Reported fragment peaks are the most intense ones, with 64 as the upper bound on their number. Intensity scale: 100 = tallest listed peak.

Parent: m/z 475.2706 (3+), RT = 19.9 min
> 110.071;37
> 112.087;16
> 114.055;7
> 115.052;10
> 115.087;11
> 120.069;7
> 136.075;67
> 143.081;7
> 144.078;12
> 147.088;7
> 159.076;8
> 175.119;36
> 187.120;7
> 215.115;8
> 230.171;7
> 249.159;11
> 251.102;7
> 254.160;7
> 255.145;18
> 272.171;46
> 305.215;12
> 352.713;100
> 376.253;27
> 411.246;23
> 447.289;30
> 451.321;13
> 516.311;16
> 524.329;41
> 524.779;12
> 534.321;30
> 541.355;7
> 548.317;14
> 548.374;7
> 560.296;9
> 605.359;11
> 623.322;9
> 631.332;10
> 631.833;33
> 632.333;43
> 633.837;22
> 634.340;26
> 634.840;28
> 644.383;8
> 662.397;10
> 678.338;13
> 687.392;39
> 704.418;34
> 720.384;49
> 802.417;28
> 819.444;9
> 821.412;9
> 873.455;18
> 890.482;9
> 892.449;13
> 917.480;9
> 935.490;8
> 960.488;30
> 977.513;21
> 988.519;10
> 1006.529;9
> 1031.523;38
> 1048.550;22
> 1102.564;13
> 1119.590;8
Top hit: [+304.2071]-AASADYLRPR
Reliability: firm
Modifications: a TMTpro tag on the N-terminus | Molecular formula: C56[13C]7H103N17[15N]2O18 | Precursor mass error: -0.3 ppm | Bonds covered: 8 of 9 | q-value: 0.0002 | Organism: Homo sapiens | Measured neutral mass: 1422.790 Da
Peak labels: 112.087: imm. R-17, 136.075: imm. Y, 159.076: internal AS, 175.119: y1, 254.160: y2-18, 255.145: y2-17, 272.171: y2, 305.215: tag ion, 352.713: y5^2, 376.253: b1, 411.246: y3-17, 447.289: b2, 516.311: b3-18, 524.329: y4-17, 524.779: y9^2, 534.321: b3, 541.355: y4, 605.359: b4, 687.392: y5-17, 704.418: y5, 720.384: b5, 802.417: y6-17, 819.444: y6, 873.455: y7-17, 890.482: y7, 960.488: y8-17, 977.513: y8, 1031.523: y9-17, 1048.550: y9

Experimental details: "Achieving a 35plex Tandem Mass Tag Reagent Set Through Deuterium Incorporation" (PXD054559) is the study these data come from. Organism(s): Homo sapiens. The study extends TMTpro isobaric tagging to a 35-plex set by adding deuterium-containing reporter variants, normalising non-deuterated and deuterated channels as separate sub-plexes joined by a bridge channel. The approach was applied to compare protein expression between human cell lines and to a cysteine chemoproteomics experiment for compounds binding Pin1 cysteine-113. Experimental condition: material: cells. The protease here was trypsin. Fragmentation = HCD.